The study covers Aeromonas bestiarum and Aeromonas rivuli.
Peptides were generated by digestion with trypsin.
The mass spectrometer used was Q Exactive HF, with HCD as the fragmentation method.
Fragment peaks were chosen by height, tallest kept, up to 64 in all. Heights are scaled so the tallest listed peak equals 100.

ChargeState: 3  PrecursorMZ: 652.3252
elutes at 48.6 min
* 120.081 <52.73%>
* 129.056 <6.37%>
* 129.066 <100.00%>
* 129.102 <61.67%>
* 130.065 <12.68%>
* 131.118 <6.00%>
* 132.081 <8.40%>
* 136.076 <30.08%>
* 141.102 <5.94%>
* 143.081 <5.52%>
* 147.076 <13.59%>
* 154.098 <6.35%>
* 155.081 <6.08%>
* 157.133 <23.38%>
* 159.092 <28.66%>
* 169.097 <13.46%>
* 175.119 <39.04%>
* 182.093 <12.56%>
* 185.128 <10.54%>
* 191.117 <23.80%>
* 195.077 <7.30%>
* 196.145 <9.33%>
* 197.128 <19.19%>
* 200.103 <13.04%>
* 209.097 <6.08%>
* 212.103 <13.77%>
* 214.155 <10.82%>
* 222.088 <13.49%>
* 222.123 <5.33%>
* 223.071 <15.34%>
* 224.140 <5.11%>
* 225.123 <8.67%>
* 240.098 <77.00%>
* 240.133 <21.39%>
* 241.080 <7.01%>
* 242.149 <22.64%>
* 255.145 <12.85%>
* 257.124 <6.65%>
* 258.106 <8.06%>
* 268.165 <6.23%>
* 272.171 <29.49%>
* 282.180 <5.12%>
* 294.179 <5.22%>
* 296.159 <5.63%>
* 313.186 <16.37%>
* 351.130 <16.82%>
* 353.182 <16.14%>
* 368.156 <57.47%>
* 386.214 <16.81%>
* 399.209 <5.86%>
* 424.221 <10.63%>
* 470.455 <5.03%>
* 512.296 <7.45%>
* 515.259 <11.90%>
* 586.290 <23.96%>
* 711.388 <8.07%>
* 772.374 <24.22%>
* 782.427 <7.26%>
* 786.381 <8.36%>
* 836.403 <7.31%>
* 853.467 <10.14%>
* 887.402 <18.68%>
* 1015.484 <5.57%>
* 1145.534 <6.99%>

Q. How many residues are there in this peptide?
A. 16 residues in total.

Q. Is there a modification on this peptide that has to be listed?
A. The answer is no.

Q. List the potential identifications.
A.
1. EQQIQAIEKDWAENPR, 0.99

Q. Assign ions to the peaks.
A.
m/z 175.119: y1+
m/z 272.171: y2+
m/z 386.214: y3+
m/z 515.259: y4+
m/z 586.290: y5+
m/z 772.374: y6+
m/z 887.402: y7+
m/z 1015.484: y8+
m/z 258.106: b2+
m/z 255.145: y2-NH3+
m/z 240.098: b2-H2O+
m/z 241.080: b2-NH3+
m/z 368.156: b3-H2O+
m/z 313.186: int(IQA)
m/z 159.092: immonium W

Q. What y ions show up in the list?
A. y1, y2, y3, y4, y5, y6, y7 and y8.